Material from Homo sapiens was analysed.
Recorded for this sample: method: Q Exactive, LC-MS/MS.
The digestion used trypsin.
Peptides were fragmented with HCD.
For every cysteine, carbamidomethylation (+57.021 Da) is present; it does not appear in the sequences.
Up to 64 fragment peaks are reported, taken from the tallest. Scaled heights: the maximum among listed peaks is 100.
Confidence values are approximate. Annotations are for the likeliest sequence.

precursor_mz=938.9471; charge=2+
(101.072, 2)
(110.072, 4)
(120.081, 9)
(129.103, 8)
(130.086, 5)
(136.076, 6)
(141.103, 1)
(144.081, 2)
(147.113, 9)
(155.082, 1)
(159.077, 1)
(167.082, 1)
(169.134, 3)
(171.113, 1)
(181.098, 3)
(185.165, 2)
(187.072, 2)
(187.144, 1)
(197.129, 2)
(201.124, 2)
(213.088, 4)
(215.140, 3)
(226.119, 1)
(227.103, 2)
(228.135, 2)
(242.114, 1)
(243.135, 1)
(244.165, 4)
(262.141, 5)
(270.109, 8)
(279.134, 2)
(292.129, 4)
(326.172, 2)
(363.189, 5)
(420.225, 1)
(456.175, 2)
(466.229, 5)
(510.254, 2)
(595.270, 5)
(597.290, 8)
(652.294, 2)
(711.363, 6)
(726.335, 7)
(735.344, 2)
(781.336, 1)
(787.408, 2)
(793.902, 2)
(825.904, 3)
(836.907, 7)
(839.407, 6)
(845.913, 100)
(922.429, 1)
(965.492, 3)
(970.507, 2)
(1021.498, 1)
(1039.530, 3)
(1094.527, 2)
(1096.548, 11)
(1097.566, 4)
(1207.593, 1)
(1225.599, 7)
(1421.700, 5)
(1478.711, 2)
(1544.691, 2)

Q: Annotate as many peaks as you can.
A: 147.113: y1 +K; 262.141: y2 +D; 363.189: y3 +T; 510.254: y4 +F; 597.290: y5 +S; 726.335: y6 +E; 839.407: y7 +I; 1039.530: y9 +TV; 1096.548: y10 +G; 1225.599: y11 +E; 1421.700: y13 +PV; 711.363: y13²⁺; 845.913: y16²⁺ +PN(+0.98)G; 187.072: b2 +AD; 456.175: b5 +PN(+0.98)G; 652.294: b7 +PV; 781.336: b8 +E; 129.103: y1-H2O; 130.086: y1-NH3; 1207.593: y11-H2O; 836.907: y16-H2O²⁺; 159.077: a2; 155.082: int(GP); 169.134: int(PV-CO); 197.129: int(PV); 201.124: int(TV); 213.088: int(DP); 215.140: int(IE-CO); 243.135: int(IE); 270.109: int(PN(+0.98)G); 326.172: int(PVE); 466.229: int(PN(+0.98)GPV); 595.270: int(PN(+0.98)GPVE); 120.081: F immonium

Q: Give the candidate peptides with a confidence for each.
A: ADPN(+0.98)GPVEGTVIESFTDK
Match confidence: confident
Alternatives: none close

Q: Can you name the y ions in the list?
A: y1, y2, y3, y4, y5, y6, y7, y9, y10, y11, y13 and y16.

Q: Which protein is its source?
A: Translation initiation factor IF-2, mitochondrial (MTIF2, P46199), residues 349 to 366.

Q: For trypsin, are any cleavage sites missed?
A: The peptide contains none.